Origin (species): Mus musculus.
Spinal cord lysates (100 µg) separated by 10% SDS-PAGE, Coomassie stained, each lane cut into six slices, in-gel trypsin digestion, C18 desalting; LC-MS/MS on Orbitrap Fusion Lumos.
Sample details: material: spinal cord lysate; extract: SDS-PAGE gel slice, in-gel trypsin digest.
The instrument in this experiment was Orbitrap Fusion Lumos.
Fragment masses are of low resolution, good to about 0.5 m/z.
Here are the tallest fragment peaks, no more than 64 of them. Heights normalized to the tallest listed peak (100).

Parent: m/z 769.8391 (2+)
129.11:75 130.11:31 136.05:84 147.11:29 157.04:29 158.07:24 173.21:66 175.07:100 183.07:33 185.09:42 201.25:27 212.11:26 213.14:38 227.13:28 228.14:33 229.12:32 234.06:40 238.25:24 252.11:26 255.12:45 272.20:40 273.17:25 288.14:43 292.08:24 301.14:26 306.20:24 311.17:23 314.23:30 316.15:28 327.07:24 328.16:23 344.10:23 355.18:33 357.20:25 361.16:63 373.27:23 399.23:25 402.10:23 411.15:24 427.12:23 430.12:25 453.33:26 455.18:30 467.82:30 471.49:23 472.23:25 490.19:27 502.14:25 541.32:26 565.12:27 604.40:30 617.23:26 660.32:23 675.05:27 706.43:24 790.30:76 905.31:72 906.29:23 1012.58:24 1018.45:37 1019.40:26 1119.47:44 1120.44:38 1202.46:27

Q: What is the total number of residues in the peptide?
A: 12 residues in total.

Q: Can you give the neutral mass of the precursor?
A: In daltons, 1537.664, from (m/z − 1.00728) × 2.

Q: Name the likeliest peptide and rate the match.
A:
#1 NGTM[+15.9949]TIDWNEWR, probability 99%

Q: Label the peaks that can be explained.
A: 175.07 = y1 | 790.30 = y5 | 905.31 = y6 | 361.16 = y2 | 255.12 = b3-H2O | 1119.47 = y8 | 1120.44 = y8 isotope | 1018.45 = y7 | 604.40 = y4 | 157.04 = y1-H2O | 490.19 = y3 | 453.33 = y6 2+ | 617.23 = b6-NH3 | 1019.40 = y7 isotope | 472.23 = y3-H2O | 344.10 = y2-NH3 | 906.29 = y6 isotope | 402.10 = b4-H2O

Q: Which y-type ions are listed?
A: y1, y2, y3, y4, y5, y6, y7 and y8.

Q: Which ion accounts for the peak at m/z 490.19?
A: m/z 490.19 corresponds to y3, i.e. the last 3 residues (EWR), charge 1+.

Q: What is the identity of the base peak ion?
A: At m/z 175.07 the ion is y1, which denotes the last residue (R), charge 1+.

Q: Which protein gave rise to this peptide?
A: Mitochondrial adenyl nucleotide antiporter SLC25A25 (Slc25a25, A2ASZ8), residues 129 to 140.